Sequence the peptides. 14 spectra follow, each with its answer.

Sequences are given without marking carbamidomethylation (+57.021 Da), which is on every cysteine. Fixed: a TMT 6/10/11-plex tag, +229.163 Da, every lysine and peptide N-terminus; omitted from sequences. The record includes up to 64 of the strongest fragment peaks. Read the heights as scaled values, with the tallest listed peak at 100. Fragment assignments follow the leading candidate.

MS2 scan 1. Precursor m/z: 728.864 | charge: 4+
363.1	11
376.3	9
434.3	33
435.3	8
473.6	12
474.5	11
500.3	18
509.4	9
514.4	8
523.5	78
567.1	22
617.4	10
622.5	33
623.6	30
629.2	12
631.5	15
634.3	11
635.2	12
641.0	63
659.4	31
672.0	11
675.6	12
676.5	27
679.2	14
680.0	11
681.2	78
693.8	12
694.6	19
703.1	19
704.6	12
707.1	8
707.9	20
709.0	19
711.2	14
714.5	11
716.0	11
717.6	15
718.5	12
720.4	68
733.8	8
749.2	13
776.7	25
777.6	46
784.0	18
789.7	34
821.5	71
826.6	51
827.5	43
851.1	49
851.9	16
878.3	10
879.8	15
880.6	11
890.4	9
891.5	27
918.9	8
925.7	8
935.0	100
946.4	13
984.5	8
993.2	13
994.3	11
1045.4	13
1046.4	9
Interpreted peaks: 363.1 -> y_3, 376.3 -> a_2, 434.3 -> y_4, 435.3 -> y_4 M+1, 634.3 -> y_6, 681.2 -> b_11++, 826.6 -> y_13++, 878.3 -> y_8, 946.4 -> b_7, 1045.4 -> b_8, 1046.4 -> b_8 M+1
Interpretation: SSIQEDGVSEVSDKDEDSLASTR (90%)
Matched intensity: 17%; Bonds covered: 8 of 22

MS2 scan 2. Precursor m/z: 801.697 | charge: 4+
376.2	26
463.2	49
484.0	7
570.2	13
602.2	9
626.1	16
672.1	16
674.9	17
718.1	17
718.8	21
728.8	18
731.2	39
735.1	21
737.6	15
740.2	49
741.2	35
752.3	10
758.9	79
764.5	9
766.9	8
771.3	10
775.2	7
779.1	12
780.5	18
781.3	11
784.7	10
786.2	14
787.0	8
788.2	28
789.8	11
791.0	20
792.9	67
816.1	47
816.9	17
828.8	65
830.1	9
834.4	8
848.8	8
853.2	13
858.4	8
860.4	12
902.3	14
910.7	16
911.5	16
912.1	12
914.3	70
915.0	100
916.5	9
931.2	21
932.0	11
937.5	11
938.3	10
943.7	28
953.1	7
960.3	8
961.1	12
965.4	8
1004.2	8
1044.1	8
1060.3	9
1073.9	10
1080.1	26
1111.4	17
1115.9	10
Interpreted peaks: 376.2 -> y_1, 463.2 -> y_2, 626.1 -> y_3, 674.9 -> b_10++, 740.2 -> y_4, 766.9 -> b_12++, 960.3 -> b_16++, 1004.2 -> b_17++, 1111.4 -> y_19++ or b_19++
Interpretation: ALLDVLQRPLSPGNSESLTATANYSK (99%)
Matched intensity: 15%; Bonds covered: 8 of 25

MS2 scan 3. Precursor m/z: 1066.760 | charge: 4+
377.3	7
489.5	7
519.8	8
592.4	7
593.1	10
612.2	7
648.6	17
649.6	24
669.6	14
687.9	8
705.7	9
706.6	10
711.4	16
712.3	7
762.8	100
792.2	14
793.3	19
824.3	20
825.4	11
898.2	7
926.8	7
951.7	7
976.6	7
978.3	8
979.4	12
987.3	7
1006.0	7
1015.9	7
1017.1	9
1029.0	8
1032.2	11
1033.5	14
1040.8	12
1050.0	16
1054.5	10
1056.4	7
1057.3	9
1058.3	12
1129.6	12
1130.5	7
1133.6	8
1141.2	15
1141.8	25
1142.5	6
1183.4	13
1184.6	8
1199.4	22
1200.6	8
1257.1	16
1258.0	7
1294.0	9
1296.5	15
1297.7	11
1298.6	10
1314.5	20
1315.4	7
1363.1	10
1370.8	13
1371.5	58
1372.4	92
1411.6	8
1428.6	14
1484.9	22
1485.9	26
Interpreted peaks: 612.2 -> b_4, 669.6 -> y_9++, 705.7 -> b_11++, 762.8 -> b_12++, 792.2 -> y_4, 824.3 -> b_6, 825.4 -> b_6 M+1, 898.2 -> y_14++, 978.3 -> y_6, 1040.8 -> b_17++, 1054.5 -> b_8, 1057.3 -> y_17++, 1141.2 -> y_19++, 1183.4 -> b_9, 1296.5 -> b_10, 1297.7 -> b_10 M+1, 1371.5 -> y_23++, 1484.9 -> y_25++
Interpretation: LGPDVITEEINIDDDDPATDTDAAAETCVSVQCQK (90%)
Matched intensity: 37%; Bonds covered: 14 of 34

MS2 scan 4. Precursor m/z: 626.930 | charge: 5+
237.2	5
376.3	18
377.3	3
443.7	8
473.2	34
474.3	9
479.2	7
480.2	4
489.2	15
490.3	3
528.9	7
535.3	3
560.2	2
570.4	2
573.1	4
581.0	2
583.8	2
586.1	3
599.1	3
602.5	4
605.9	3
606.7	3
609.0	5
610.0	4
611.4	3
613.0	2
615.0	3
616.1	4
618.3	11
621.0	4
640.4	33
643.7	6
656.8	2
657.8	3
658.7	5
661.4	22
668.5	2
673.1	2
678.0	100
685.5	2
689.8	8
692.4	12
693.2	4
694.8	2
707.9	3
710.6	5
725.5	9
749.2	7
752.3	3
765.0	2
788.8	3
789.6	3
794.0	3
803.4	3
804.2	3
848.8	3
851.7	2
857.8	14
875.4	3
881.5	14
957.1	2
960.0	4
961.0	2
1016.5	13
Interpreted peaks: 376.3 -> y_1, 377.3 -> y_1 M+1, 489.2 -> y_2, 490.3 -> y_2 M+1, 692.4 -> y_16+++, 725.5 -> y_17+++
Interpretation: QLGDNEAVTQEIVGCAHLENYALK (99%)
Matched intensity: 13%; Bonds covered: 4 of 23

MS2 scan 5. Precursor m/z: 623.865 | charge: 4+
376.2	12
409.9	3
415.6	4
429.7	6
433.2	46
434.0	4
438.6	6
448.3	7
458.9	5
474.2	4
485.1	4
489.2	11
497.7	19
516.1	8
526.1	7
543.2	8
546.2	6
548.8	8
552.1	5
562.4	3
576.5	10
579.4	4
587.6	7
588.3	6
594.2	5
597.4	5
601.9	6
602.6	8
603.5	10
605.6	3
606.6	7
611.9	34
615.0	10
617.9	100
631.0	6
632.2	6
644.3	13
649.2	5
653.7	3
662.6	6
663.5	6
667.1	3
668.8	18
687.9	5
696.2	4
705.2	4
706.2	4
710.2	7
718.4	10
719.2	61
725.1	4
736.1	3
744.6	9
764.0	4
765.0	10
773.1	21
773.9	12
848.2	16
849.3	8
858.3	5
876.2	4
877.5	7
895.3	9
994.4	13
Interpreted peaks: 376.2 -> y_1, 485.1 -> b_3, 489.2 -> y_2, 516.1 -> y_12+++, 603.5 -> b_10++, 632.2 -> b_4, 644.3 -> y_9++, 668.8 -> b_17+++, 773.1 -> y_12++, 848.2 -> b_6, 849.3 -> b_6 M+1
Interpretation: IAAFTDVGNSLAHVQHLLK (99%)
Matched intensity: 19%; Bonds covered: 7 of 18

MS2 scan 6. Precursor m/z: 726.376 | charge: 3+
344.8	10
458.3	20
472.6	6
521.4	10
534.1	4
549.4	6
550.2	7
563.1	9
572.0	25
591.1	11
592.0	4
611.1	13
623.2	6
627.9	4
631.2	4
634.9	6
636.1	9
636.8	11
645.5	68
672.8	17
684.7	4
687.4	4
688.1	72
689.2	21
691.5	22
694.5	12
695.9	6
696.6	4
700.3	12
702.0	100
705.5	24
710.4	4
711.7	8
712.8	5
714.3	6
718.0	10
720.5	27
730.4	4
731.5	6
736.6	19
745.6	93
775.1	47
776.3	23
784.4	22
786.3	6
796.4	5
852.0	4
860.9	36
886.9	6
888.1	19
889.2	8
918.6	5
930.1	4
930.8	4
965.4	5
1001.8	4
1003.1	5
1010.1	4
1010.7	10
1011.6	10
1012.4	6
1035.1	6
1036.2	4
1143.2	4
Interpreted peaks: 344.8 -> y_7++, 521.4 -> b_8++, 534.1 -> y_5, 563.1 -> b_9-NH3++ or b_9-H2O++, 572.0 -> b_9++, 591.1 -> y_6, 592.0 -> y_6 M+1, 636.1 -> b_10-H2O++, 645.5 -> b_10++, 688.1 -> y_7, 689.2 -> y_7 M+1, 702.0 -> b_11++, 720.5 -> precursor-H2O+++, 745.6 -> b_12++, 775.1 -> y_8, 776.3 -> y_8 M+1, 888.1 -> y_9, 889.2 -> y_9 M+1, 1001.8 -> b_18++
Interpretation: RPEFGGPATFLSPGGACAR (99%)
Matched intensity: 59%; Bonds covered: 8 of 18

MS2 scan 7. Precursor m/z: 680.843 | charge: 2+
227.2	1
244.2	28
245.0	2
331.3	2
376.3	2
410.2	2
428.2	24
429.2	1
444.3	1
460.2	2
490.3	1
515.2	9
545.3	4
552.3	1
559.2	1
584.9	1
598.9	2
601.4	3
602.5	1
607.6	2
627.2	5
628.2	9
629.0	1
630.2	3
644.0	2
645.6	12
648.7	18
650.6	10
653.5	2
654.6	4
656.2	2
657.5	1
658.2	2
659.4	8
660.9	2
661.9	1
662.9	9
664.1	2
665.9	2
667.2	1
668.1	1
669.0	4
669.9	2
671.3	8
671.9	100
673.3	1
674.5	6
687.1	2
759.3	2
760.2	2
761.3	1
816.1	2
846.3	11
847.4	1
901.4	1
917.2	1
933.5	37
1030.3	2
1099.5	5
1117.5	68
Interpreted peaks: 244.2 -> y_2, 428.2 -> y_4, 429.2 -> y_4 M+1, 515.2 -> y_5, 545.3 -> b_3, 630.2 -> y_6, 656.2 -> b_4-H2O, 671.9 -> precursor-H2O++, 674.5 -> b_4, 816.1 -> y_8, 846.3 -> b_6, 847.4 -> b_6 M+1, 933.5 -> b_7, 1099.5 -> b_9-H2O, 1117.5 -> b_9
Interpretation: TLTEGDSPSPQ (99%)
Matched intensity: 68%; Bonds covered: 6 of 10

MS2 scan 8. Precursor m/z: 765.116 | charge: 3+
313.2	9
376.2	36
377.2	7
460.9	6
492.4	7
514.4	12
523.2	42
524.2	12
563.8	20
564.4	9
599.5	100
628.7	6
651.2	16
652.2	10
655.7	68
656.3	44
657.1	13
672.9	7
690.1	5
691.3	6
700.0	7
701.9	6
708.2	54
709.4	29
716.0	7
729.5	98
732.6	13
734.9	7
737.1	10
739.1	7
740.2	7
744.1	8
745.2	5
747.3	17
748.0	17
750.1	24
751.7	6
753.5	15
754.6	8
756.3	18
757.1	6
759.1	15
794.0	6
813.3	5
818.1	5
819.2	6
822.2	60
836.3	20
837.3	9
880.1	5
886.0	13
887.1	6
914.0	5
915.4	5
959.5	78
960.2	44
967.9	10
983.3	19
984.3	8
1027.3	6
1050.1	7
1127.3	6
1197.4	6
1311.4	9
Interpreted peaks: 376.2 -> y_1, 377.2 -> y_1 M+1, 514.4 -> b_7++, 523.2 -> y_2, 524.2 -> y_2 M+1, 563.8 -> b_8++, 599.5 -> b_9++, 651.2 -> y_3, 655.7 -> b_10++, 691.3 -> y_4-NH3, 708.2 -> y_4, 709.4 -> y_4 M+1, 729.5 -> b_11++, 747.3 -> y_11++, 759.1 -> precursor-H2O+++, 822.2 -> b_13++, 836.3 -> y_5, 837.3 -> y_5 M+1, 886.0 -> b_14++, 959.5 -> b_15++, 983.3 -> y_6, 984.3 -> y_6 M+1, 1027.3 -> b_7, 1197.4 -> b_9
Interpretation: QLNESIIVALFQGQFK (99%)
Matched intensity: 65%; Bonds covered: 10 of 15

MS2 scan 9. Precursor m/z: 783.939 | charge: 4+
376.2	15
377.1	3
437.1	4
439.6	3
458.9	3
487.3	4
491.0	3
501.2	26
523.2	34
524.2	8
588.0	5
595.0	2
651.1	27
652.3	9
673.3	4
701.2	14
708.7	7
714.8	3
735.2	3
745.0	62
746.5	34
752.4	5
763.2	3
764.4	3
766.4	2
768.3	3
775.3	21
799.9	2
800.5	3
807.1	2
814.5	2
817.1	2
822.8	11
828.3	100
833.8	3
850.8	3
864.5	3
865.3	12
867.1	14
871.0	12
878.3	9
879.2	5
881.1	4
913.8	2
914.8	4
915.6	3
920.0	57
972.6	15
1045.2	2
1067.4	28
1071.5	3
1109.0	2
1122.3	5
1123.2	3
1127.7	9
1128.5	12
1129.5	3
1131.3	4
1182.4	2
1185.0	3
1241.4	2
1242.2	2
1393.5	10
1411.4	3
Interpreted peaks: 376.2 -> y_1, 377.1 -> y_1 M+1, 439.6 -> y_5++, 501.2 -> b_3-H2O, 523.2 -> y_2, 524.2 -> y_2 M+1, 651.1 -> y_3, 745.0 -> b_11++, 764.4 -> y_4, 817.1 -> b_6, 822.8 -> y_12++, 850.8 -> b_13++, 878.3 -> y_5, 879.2 -> y_5 M+1, 972.6 -> b_15++, 1109.0 -> y_16++, 1128.5 -> b_18++, 1131.3 -> b_10, 1185.0 -> b_19++, 1241.4 -> b_20++
Interpretation: GTMGLQVGASKPDENPTINLQFK (99%)
Matched intensity: 37%; Bonds covered: 11 of 22

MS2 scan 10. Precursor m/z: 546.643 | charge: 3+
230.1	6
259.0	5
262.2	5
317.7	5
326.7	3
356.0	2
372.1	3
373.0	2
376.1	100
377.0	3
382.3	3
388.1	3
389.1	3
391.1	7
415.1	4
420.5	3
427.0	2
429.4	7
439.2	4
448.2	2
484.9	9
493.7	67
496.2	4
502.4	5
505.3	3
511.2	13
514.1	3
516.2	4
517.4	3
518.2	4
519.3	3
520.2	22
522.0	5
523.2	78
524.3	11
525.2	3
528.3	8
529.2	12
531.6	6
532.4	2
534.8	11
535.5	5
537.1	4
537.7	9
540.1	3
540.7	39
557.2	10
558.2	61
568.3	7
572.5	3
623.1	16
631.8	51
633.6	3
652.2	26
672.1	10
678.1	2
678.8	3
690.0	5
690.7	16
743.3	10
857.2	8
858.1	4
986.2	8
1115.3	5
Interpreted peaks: 372.1 -> b_5++, 376.1 -> y_1, 377.0 -> y_1 M+1, 448.2 -> y_5++, 493.7 -> b_7++, 523.2 -> y_2, 524.3 -> y_2 M+1, 529.2 -> a_3, 540.7 -> precursor-H2O+++, 557.2 -> b_3, 558.2 -> b_8++, 623.1 -> b_9-H2O++ or b_9-NH3++, 631.8 -> b_9++, 652.2 -> y_3, 672.1 -> b_4, 743.3 -> b_5, 1115.3 -> b_8
Interpretation: TLLDANEEFK (99%)
Matched intensity: 66%; Bonds covered: 6 of 9

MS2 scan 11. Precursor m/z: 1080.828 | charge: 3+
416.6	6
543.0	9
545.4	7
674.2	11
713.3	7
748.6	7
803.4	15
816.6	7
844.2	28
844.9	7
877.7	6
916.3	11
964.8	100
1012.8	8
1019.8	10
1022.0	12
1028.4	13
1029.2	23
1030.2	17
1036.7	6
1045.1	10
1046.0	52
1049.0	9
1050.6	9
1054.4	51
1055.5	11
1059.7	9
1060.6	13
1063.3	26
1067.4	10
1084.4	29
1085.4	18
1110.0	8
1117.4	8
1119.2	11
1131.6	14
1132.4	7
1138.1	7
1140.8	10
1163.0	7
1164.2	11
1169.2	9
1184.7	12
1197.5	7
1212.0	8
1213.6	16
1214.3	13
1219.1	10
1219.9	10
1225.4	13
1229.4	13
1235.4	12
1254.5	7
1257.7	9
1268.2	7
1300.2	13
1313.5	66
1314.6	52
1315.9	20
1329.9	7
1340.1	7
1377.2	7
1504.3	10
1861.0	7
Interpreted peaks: 543.0 -> y_9++, 545.4 -> y_4, 674.2 -> y_5, 803.4 -> y_6, 916.3 -> y_7, 964.8 -> y_16++, 1019.8 -> y_17-H2O++, 1029.2 -> y_17++, 1067.4 -> y_9-NH3, 1084.4 -> y_9, 1085.4 -> y_9 M+1, 1163.0 -> b_17++, 1184.7 -> b_7, 1213.6 -> y_10, 1313.5 -> b_8, 1314.6 -> b_8 M+1
Interpretation: LPQWDEWEPEDEEDEPALEELEQR (90%)
Matched intensity: 41%; Bonds covered: 8 of 23

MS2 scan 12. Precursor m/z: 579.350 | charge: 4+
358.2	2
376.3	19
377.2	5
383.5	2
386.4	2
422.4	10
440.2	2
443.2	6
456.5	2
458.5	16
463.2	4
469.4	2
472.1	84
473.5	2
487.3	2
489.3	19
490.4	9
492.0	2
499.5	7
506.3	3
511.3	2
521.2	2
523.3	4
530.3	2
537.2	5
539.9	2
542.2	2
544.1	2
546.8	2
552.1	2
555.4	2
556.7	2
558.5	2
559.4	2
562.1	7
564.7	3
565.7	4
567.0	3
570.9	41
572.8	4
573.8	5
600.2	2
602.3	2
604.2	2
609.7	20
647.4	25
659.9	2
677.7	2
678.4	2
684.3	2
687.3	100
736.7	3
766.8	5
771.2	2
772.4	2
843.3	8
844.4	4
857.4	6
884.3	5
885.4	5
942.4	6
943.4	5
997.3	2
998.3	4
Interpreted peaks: 376.3 -> y_1, 377.2 -> y_1 M+1, 422.4 -> b_6++, 472.1 -> b_7++ or y_2-NH3, 489.3 -> y_2, 600.2 -> b_4, 687.3 -> y_10++, 843.3 -> b_6, 844.4 -> b_6 M+1, 942.4 -> b_7
Interpretation: GTVLDQVPVNPSLYLIK (99%)
Matched intensity: 51%; Bonds covered: 5 of 16

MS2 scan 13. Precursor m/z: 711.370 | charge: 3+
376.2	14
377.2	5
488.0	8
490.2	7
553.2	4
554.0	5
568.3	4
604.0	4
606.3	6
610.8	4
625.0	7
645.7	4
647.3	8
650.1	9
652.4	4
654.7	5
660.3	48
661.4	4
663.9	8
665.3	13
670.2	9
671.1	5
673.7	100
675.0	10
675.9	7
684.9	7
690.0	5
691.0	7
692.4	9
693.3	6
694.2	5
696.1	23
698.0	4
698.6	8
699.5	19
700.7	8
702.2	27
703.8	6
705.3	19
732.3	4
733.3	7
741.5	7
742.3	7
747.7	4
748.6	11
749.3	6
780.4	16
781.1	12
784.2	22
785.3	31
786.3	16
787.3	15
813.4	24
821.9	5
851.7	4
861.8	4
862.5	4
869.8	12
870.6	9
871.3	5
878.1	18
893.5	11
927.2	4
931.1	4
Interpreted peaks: 376.2 -> y_1, 490.2 -> y_2, 650.1 -> y_3, 660.3 -> b_10++, 692.4 -> y_9++, 749.3 -> b_5, 813.4 -> y_4, 862.5 -> b_6, 869.8 -> b_13-H2O++
Interpretation: ETSAMILMNVYCNK (90%)
Matched intensity: 18%; Bonds covered: 6 of 13

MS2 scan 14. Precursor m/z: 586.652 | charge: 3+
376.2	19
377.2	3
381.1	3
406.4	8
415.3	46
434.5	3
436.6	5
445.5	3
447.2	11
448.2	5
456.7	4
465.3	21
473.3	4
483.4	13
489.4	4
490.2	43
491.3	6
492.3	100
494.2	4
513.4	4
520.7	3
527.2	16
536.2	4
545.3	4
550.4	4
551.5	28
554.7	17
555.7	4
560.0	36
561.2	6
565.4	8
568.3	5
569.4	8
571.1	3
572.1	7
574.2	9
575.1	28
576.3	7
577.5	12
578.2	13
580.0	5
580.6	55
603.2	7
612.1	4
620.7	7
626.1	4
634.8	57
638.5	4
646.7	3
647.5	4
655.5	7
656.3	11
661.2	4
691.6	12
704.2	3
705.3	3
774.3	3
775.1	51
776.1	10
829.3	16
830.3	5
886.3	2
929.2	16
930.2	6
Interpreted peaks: 376.2 -> y_1, 377.2 -> y_1 M+1, 415.3 -> y_5++, 465.3 -> b_7++, 483.4 -> y_7-H2O++, 490.2 -> y_2, 491.3 -> y_2 M+1, 492.3 -> y_7++, 569.4 -> b_9-H2O++, 578.2 -> b_9++, 580.6 -> precursor-H2O+++, 603.2 -> y_3, 634.8 -> b_10++, 661.2 -> b_4, 691.6 -> b_11++, 775.1 -> b_5, 776.1 -> b_5 M+1, 829.3 -> y_5, 830.3 -> y_5 M+1, 886.3 -> y_6, 929.2 -> b_7, 930.2 -> b_7 M+1
Interpretation: TDTNNPGPEINK (99%)
Matched intensity: 62%; Bonds covered: 7 of 11

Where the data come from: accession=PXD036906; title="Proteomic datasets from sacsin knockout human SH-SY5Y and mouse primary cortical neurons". The specimen is from Mus musculus. Peptides were produced with trypsin as the protease. These are CID spectra. Fragment tolerance: 0.5 m/z.